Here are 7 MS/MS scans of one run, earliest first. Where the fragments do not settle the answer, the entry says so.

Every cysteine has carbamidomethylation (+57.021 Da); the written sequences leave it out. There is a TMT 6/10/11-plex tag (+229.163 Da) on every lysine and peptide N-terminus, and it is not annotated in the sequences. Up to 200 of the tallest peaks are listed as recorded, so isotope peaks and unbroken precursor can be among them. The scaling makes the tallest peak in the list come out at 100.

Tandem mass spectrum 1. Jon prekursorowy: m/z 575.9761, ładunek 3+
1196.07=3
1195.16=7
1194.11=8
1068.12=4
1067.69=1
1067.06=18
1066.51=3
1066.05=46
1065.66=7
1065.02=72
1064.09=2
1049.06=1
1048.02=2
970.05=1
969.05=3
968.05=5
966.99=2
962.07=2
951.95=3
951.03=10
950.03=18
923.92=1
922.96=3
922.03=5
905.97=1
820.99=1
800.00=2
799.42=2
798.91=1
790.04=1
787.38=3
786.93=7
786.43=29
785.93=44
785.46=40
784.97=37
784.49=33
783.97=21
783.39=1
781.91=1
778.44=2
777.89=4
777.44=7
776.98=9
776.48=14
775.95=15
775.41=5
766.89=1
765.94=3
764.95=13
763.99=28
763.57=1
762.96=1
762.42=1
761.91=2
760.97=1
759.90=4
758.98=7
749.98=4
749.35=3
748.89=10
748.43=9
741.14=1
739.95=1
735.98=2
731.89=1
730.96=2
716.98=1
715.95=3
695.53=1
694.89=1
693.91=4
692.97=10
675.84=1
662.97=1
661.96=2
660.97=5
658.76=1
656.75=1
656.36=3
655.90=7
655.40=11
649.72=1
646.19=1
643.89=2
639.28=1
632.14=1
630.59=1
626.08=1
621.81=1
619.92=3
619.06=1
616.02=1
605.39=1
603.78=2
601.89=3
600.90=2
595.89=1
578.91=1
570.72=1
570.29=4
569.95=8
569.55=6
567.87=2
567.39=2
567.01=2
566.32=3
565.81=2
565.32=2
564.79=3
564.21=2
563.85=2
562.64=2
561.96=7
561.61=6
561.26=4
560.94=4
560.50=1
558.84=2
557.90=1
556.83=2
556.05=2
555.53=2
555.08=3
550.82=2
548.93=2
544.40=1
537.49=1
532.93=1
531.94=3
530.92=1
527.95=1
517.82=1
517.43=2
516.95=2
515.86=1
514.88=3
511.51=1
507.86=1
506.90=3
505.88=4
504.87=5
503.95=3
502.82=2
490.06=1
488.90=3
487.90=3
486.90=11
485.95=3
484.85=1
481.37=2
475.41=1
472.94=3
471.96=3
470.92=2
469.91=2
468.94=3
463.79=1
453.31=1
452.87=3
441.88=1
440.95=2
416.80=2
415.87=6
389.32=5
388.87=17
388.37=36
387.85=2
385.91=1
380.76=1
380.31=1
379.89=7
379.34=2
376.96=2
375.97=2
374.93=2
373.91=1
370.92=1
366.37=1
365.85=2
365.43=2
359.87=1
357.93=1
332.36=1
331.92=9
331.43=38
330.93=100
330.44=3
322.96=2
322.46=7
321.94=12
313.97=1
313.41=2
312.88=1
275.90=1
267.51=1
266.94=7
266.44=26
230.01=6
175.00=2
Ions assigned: 531.94 y2, 266.44 y2++, 660.97 y3, 330.93 y3++, 388.37 y4++, 655.40 y8++, 415.87 b1, 692.97 b3, 763.99 b4, 950.03 b5, 1065.02 b6, 1194.11 b7, 776.48 b8++, 560.94 b2-H2O, 569.95 precursor-H2O+++, 416.80 b1 iso1, 532.93 y2 iso1, 661.96 y3 iso1, 693.91 b3 iso1, 764.95 b4 iso1, 951.03 b5 iso1, 1195.16 b7 iso1
Suggested sequence: WYNAWN[+0.9840]EKR
How sure: 60%
Close rivals: WYN[+0.9840]AWNEKR (25%)
The site of the modification is ambiguous.
From protein: C-X-C motif chemokine 14 (CXCL14, O95715)
Observed mass: 1724.906 Da

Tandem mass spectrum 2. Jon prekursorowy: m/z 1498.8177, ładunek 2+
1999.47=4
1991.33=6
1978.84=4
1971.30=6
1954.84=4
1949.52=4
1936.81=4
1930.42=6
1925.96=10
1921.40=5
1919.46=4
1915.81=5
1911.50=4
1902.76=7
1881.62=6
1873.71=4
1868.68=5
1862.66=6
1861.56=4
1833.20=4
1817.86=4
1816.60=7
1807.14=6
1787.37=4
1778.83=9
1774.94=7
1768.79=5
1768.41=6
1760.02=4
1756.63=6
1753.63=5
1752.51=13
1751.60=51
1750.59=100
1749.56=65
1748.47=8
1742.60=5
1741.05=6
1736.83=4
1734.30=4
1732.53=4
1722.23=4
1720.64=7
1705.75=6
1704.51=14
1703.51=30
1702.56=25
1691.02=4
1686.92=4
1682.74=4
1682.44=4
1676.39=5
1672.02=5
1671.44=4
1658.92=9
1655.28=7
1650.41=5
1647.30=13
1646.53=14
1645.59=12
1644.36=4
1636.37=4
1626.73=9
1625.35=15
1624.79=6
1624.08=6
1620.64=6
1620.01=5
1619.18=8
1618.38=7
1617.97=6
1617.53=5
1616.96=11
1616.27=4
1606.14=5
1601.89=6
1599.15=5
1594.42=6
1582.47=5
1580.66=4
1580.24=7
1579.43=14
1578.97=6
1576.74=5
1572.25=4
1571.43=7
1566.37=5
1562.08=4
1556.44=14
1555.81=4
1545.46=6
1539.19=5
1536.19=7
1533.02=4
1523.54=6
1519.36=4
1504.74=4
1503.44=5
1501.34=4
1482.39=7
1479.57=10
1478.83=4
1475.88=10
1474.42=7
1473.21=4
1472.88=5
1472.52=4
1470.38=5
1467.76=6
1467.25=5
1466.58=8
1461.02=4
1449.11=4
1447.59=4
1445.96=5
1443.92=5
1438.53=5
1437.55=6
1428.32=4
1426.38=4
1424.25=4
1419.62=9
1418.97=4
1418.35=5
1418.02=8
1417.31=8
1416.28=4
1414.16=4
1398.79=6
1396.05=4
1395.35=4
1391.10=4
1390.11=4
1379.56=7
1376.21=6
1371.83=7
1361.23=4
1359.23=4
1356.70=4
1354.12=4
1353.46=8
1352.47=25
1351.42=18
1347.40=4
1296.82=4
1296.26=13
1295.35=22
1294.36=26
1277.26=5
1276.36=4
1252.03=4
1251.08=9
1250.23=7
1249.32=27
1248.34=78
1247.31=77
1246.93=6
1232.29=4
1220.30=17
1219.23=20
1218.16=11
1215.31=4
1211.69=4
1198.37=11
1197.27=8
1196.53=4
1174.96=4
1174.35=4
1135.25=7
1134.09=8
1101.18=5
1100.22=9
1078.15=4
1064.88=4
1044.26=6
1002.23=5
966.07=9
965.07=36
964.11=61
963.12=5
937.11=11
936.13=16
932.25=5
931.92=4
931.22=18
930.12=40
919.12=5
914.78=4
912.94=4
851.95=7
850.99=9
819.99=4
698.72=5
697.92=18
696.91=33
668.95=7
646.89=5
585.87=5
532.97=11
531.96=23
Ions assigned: 531.96 y3, 930.12 y7, 1100.22 y9, 1197.27 y10, 1294.36 y11, 1351.42 y12, 1482.39 y13, 1579.43 y14, 1749.56 y16, 1862.66 y17, 696.91 b5, 850.99 b7, 964.11 b8, 1247.31 b11, 1417.31 b13, 1645.59 b15, 1702.56 b16, 1276.36 y11-H2O, 1732.53 y16-NH3, 936.13 a8, 532.97 y3 iso1, 697.92 b5 iso1, 931.22 y7 iso1, 965.07 b8 iso1, 1101.18 y9 iso1, 1295.35 y11 iso1, 1580.24 y14 iso1, 1646.53 b15 iso1, 1703.51 b16 iso1
Suggested sequence: GPQGQPGLP[+15.9949]GLP[+15.9949]GPMGPPGLP[+15.9949]GIDGVK
How sure: 65%
Observed mass: 2995.621 Da

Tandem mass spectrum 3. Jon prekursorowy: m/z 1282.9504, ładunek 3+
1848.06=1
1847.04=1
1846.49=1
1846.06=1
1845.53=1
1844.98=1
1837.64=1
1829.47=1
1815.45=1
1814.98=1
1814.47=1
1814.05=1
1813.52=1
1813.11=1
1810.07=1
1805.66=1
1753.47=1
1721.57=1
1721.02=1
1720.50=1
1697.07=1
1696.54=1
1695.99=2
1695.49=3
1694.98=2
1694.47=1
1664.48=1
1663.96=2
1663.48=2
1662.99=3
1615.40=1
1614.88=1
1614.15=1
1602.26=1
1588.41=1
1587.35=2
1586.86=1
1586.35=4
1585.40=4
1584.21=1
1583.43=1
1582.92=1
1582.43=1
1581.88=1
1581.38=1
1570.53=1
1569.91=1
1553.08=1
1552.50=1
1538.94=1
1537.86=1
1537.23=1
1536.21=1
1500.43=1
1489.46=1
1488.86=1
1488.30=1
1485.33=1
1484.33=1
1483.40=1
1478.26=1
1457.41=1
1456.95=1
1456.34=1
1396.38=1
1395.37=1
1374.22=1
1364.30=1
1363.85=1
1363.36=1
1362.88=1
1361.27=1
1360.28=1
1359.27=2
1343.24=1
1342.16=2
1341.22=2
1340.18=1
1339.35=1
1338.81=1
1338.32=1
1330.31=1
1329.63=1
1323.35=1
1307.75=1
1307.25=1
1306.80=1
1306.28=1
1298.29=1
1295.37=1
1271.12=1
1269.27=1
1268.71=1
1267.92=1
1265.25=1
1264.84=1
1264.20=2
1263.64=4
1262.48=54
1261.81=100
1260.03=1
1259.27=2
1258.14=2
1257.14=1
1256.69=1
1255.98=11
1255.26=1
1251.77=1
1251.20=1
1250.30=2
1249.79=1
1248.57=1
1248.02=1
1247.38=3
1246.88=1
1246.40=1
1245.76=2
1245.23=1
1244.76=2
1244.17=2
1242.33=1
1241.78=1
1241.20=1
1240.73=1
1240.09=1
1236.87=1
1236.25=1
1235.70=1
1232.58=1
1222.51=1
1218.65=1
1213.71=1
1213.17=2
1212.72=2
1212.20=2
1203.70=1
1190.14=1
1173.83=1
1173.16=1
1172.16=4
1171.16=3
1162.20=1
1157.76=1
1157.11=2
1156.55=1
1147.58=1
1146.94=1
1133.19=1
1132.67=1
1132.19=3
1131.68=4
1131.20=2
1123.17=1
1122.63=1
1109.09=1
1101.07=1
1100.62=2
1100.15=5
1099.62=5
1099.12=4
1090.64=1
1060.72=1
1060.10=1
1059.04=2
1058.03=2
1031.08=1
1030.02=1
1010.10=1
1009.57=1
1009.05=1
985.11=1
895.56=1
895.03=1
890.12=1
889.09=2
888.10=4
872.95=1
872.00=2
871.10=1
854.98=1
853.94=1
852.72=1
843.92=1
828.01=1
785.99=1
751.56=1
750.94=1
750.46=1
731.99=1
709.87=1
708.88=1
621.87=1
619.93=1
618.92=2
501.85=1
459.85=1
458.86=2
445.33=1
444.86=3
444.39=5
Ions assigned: 888.10 y7, 444.39 y7++, 1132.19 y9, 1131.68 y20++, 1244.76 y22++, 458.86 b2, 872.00 b5, 1058.03 b6, 1171.16 b7, 1585.40 b11, 1662.99 b27++, 1172.16 y10-NH3, 1342.16 b9-NH3, 459.85 b2 iso1, 872.95 b5 iso1, 889.09 y7 iso1, 1059.04 b6 iso1, 1173.16 y10-NH3 iso1, 1343.24 b9-NH3 iso1, 1586.35 b11 iso1
Suggested sequence: NDYSYWLSTPEPM[+15.9949]PMSMAPITGEN[+0.9840]IRPFISR
How sure: 25%
Close rivals: NDYSYWLSTPEP[+15.9949]MPMSMAPITGEN[+0.9840]IRPFISR (15%); NDYSYWLSTPEPMPM[+15.9949]SMAPITGEN[+0.9840]IRPFISR (10%); NDYSYWLSTPEPMPMSM[+15.9949]APITGEN[+0.9840]IRPFISR (10%)
The site of the modification is ambiguous.
Observed mass: 3845.829 Da

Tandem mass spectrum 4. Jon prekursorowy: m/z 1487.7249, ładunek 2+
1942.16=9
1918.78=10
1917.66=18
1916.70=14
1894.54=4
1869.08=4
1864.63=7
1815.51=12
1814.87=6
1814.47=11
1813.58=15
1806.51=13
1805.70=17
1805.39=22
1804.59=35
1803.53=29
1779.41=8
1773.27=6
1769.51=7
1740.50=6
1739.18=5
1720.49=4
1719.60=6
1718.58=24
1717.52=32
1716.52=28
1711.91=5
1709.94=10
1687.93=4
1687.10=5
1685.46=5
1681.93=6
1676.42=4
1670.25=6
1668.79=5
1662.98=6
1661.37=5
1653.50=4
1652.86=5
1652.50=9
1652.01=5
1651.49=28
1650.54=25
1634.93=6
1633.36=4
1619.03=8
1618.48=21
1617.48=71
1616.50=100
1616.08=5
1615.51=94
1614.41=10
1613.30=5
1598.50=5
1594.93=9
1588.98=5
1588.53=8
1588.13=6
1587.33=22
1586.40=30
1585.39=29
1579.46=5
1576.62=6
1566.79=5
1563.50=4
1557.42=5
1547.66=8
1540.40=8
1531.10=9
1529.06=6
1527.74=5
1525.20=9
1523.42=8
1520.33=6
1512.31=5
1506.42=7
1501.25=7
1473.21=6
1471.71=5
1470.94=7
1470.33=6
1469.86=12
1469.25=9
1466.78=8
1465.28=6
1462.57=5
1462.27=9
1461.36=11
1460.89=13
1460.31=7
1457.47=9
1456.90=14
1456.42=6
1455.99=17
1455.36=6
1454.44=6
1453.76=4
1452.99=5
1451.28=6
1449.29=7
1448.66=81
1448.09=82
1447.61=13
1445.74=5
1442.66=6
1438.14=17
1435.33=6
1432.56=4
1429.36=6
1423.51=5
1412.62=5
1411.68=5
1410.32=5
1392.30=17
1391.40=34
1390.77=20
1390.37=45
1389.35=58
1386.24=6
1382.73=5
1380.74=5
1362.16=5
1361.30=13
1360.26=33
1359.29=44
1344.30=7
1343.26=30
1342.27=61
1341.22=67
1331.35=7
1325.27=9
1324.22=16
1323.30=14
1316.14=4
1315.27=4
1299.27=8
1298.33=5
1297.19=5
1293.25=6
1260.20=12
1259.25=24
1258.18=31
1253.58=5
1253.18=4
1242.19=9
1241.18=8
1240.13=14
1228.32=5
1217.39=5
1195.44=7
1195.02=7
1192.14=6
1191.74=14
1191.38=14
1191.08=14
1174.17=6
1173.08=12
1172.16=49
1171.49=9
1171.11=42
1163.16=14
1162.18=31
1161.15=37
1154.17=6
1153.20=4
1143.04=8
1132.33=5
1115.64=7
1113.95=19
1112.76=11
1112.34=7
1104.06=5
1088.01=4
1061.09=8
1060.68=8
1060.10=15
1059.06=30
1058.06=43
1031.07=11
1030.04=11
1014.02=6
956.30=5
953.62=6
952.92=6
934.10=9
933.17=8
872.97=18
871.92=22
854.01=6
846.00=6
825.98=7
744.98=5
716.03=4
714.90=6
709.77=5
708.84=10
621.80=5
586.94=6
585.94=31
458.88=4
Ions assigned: 585.94 y3, 933.17 y6, 1161.15 y8, 1389.35 y10, 1615.51 y12, 1716.52 y13, 1803.53 y14, 1916.70 y15, 458.88 b2, 708.84 b4, 871.92 b5, 1058.06 b6, 1171.11 b7, 1258.18 b8, 1359.29 b9, 1585.39 b11, 1813.58 b13, 854.01 b5-H2O, 1153.20 b7-H2O, 1154.17 b7-NH3, 1240.13 b8-H2O, 1341.22 b9-H2O, 1030.04 a6, 1331.35 a9, 586.94 y3 iso1, 709.77 b4 iso1, 1059.06 b6 iso1, 1162.18 y8 iso1, 1259.25 b8 iso1, 1342.27 b9-H2O iso1, 1360.26 b9 iso1, 1390.37 y10 iso1, 1586.40 b11 iso1, 1717.52 y13 iso1, 1804.59 y14 iso1, 1814.47 b13 iso1, 1917.66 y15 iso1
Suggested sequence: NDYSYWLSTPEPMPMSMQ[+0.9840]PLK
How sure: 85%
Modified residues: deamidation on Q18
Molecular formula: C129[13C]8H206N26[15N]2O39S3
Calculated monoisotopic mass: 2973.4368 Da
Mass error: -0.5 ppm
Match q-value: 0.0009
From protein: Collagen alpha-5(IV) chain (COL4A5, P29400)
Observed mass: 2973.435 Da

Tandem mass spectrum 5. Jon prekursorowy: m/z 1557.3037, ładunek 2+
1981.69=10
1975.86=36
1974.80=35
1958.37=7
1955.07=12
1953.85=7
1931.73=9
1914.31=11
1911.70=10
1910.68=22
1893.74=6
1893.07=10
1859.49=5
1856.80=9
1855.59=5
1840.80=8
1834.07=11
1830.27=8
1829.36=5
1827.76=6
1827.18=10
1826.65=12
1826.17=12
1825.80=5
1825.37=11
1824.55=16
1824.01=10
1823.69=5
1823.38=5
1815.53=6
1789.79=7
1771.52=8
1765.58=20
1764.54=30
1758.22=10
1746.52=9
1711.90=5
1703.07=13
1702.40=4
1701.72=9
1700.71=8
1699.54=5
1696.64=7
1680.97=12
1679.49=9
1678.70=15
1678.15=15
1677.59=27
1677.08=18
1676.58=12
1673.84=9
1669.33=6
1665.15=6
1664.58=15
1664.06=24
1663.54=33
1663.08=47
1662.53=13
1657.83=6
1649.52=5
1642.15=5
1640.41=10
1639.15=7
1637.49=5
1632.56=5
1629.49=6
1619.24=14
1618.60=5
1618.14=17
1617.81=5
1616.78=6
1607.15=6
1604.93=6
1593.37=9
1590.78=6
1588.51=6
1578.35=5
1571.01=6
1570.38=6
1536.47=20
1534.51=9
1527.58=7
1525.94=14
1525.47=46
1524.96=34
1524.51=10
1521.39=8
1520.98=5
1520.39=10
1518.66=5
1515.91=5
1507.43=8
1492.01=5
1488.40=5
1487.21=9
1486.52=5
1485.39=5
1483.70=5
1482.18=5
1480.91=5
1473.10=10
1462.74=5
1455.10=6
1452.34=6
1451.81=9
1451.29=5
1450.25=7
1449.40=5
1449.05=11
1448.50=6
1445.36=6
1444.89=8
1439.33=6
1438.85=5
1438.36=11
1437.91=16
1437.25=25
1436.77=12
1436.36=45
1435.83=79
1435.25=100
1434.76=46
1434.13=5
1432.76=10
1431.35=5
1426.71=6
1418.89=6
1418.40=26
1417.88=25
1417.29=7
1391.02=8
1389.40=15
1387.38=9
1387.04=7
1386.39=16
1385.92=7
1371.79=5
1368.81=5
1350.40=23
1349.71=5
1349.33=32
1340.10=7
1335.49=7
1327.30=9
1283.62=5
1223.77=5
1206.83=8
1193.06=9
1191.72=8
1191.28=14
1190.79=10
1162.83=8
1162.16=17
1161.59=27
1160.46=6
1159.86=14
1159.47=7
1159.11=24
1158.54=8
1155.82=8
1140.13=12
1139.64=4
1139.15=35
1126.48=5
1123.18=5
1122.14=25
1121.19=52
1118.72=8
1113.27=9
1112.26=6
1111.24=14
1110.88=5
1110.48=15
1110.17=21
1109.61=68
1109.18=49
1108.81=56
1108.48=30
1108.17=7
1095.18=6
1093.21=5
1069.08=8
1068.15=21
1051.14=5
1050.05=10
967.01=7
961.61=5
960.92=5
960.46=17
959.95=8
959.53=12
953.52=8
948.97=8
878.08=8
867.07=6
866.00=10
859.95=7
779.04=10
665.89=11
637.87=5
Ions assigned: nothing assigned
Suggested sequence: none found
Observed mass: 3112.593 Da

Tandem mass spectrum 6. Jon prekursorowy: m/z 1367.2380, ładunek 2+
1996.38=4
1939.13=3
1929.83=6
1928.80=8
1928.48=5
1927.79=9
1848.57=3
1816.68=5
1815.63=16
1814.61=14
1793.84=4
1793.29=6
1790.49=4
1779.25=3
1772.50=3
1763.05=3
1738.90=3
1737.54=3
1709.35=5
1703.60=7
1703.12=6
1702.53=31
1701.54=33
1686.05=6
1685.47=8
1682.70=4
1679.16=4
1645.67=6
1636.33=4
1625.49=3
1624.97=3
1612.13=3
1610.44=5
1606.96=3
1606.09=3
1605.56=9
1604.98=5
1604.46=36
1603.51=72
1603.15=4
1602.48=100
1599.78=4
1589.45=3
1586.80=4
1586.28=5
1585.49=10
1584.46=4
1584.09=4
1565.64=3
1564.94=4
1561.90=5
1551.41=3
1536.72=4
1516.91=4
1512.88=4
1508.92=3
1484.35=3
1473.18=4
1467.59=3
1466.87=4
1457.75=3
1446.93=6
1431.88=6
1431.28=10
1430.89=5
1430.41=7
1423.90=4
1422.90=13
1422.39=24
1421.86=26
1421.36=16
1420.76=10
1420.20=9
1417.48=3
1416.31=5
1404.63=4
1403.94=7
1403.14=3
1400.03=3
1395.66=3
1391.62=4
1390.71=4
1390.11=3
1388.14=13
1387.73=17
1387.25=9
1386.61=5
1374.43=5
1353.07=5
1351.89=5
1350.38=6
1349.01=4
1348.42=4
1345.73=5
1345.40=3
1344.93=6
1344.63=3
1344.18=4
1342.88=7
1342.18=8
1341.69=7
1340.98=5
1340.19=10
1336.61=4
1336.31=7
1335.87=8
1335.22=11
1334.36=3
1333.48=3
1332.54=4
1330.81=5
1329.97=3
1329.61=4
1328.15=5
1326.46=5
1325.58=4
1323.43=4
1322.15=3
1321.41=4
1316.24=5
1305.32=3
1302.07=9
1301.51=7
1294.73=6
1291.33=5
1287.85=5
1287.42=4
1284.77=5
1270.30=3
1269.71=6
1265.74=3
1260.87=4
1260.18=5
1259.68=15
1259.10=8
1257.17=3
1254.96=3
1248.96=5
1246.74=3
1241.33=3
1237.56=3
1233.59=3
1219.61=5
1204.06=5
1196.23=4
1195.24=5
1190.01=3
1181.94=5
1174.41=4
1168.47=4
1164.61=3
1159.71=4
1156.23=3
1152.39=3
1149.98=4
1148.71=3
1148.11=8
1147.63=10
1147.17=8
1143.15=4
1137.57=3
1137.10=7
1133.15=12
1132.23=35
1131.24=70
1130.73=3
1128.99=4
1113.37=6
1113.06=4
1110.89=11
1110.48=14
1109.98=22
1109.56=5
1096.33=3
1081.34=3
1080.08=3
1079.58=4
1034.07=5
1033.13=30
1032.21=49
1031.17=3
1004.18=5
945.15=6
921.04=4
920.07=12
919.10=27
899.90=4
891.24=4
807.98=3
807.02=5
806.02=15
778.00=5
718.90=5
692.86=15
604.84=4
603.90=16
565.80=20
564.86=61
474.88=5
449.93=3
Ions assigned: 474.88 y5, 603.90 y6, 718.90 y7, 945.15 y9, 1374.43 y14, 1602.48 y16, 1701.54 y17, 1814.61 y18, 1927.79 y19, 449.93 b2, 564.86 b3, 692.86 b4, 806.02 b5, 919.10 b6, 1032.21 b7, 1131.24 b8, 1584.46 y16-H2O, 1585.49 y16-NH3, 1113.37 b8-H2O, 891.24 a6, 1004.18 a7, 565.80 b3 iso1, 604.84 y6 iso1, 807.02 b5 iso1, 920.07 b6 iso1, 1033.13 b7 iso1, 1132.23 b8 iso1, 1702.53 y17 iso1, 1815.63 y18 iso1
Suggested sequence: GYN[+0.9840]QILIVPMGATSILIDEAAASR
How sure: 85%
Close rivals: GYNQ[+0.9840]ILIVPMGATSILIDEAAASR (10%)
The site of the modification is ambiguous.
Modified residues: deamidation on N3
Molecular formula: C118[13C]4H202N29[15N]O38S
Calculated monoisotopic mass: 2732.4622 Da
Mass error: -0.3 ppm
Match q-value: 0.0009
From protein: Papilin (PAPLN, O95428)
Observed mass: 2732.461 Da

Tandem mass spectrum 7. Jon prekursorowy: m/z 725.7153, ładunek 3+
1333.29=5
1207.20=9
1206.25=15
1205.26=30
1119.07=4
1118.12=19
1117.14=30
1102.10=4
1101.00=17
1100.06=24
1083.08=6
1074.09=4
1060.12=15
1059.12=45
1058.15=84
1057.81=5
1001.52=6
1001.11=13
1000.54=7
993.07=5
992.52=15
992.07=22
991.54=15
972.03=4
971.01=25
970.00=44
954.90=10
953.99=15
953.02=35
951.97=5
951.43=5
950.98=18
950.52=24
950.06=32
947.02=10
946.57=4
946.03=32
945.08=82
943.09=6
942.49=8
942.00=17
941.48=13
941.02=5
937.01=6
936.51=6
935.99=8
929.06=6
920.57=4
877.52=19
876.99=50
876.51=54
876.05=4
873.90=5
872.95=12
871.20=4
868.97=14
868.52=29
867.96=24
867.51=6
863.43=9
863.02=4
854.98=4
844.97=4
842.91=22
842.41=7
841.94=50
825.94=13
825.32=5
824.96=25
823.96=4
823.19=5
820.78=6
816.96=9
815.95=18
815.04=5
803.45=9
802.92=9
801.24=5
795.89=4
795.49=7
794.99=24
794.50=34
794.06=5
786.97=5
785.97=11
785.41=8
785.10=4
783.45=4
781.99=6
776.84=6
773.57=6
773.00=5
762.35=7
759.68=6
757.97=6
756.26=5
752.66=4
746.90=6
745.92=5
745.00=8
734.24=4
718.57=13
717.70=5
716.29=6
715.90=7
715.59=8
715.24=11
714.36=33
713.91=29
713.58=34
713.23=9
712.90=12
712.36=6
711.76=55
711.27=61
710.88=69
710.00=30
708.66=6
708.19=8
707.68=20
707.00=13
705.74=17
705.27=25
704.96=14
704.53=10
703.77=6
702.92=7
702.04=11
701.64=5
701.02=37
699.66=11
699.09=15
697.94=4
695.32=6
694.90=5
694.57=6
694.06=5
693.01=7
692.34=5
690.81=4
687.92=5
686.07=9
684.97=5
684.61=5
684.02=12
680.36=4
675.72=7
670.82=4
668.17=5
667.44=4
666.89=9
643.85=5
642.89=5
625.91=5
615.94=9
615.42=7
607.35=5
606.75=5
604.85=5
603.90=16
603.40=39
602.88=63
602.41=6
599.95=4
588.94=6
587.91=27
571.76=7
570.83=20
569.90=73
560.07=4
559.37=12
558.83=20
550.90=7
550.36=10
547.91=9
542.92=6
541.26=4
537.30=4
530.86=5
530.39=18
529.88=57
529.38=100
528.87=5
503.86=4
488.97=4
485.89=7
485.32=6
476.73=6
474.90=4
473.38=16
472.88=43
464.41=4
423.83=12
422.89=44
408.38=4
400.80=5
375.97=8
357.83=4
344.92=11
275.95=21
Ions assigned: 422.89 y3, 569.90 y4, 841.94 y6, 970.00 y7, 1117.14 y8, 558.83 y8++, 615.94 y9++, 474.90 b3, 587.91 b4, 701.02 b5, 945.08 b7, 1058.15 b8, 529.38 b8++, 1205.26 b9, 602.88 b9++, 1333.29 b10, 666.89 b10++, 876.51 b13++, 950.06 b14++, 1001.11 b15++, 710.00 y5-NH3, 423.83 y3 iso1, 570.83 y4 iso1, 588.94 b4 iso1, 946.03 b7 iso1, 971.01 y7 iso1, 1059.12 b8 iso1, 1118.12 y8 iso1, 1206.25 b9 iso1
Suggested sequence: ASSIIDELFQDR[+0.9840]FFTR
How sure: 90%
Modified residues: citrullination on R12
Molecular formula: C96[13C]4H152N23[15N]O30
Calculated monoisotopic mass: 2174.1211 Da
Mass error: +1.4 ppm
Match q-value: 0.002
From protein: Clusterin (CLU, P10909)
Observed mass: 2174.124 Da

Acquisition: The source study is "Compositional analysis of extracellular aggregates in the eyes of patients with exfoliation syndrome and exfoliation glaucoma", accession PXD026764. The biological material was derived from Homo sapiens. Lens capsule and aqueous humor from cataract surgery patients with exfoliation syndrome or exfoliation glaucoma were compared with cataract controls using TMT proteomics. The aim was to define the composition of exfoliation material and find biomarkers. Sample details: material: lens capsule; fraction: 29% acetonitrile elution step. Enzyme used for proteolysis: trypsin. MS2 spectra: CID, acquired on Orbitrap Fusion. The fragment scans are low resolution (about ±0.5 m/z).